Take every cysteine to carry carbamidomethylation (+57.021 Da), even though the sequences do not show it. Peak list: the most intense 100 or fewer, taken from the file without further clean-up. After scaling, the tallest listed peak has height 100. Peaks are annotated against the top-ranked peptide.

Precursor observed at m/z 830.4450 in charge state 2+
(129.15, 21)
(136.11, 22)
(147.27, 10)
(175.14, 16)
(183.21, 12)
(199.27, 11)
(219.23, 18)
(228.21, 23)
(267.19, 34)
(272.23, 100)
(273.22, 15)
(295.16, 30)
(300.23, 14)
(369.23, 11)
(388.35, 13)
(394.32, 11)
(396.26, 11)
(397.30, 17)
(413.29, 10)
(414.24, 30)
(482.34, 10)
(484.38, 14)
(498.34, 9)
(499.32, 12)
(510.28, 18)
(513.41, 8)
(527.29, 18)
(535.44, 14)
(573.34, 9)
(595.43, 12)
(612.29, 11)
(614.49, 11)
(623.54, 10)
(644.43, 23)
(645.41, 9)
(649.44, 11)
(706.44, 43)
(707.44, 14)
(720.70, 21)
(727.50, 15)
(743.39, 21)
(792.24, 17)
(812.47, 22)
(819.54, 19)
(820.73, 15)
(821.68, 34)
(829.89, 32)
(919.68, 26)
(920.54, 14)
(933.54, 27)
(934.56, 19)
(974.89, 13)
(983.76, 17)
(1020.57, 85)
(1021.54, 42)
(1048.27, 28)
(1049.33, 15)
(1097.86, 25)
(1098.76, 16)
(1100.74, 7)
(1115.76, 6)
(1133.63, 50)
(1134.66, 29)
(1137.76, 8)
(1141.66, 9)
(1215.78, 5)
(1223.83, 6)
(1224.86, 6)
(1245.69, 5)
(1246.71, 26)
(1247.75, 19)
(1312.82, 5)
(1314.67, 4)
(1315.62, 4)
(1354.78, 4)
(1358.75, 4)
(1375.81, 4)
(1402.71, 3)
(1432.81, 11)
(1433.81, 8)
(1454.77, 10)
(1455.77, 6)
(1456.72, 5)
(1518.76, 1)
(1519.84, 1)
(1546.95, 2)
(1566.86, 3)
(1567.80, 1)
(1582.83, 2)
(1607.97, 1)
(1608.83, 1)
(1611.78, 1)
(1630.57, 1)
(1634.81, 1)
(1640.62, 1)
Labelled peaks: [(272.23, "y2-NH3"), (1020.57, "y9"), (1133.63, "y10"), (706.44, "y6"), (1021.54, "y9 isotope"), (267.19, "b3-H2O"), (821.68, "precursor-H2O(2+)"), (414.24, "b4"), (1134.66, "y10 isotope"), (933.54, "y8"), (1246.71, "y11"), (228.21, "b2"), (934.56, "y8 isotope"), (819.54, "y7"), (1247.75, "y11 isotope"), (510.28, "b5-NH3"), (527.29, "b5"), (397.30, "b4-NH3"), (175.14, "y1"), (727.50, "b7"), (707.44, "y6 isotope"), (535.44, "y4"), (388.35, "y3"), (499.32, "a5"), (396.26, "b4-H2O"), (649.44, "y5"), (1432.81, "y13"), (1433.81, "y13 isotope"), (1115.76, "y10-H2O"), (1375.81, "y12"), (1354.78, "b13-NH3"), (1358.75, "y12-NH3")]
Sequence: LNGELLSNLGNFVNR
Estimated probability: 0.99
Chemical formula: C72H118N22O23 | Theoretical neutral mass: 1658.8740 Da | Backbone bonds with an ion: 12 of 14 | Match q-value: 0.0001 | Neutral mass: 1658.875 Da | Order not fixed by the main ion series: L1-N2, V13-N14

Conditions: In terms of species, the sample is from Arabidopsis thaliana. The sample: material: seedlings; time: 10 days old. Protease: trypsin. MS/MS acquired on Orbitrap Fusion. Fragment m/z values are accurate only to about 0.5.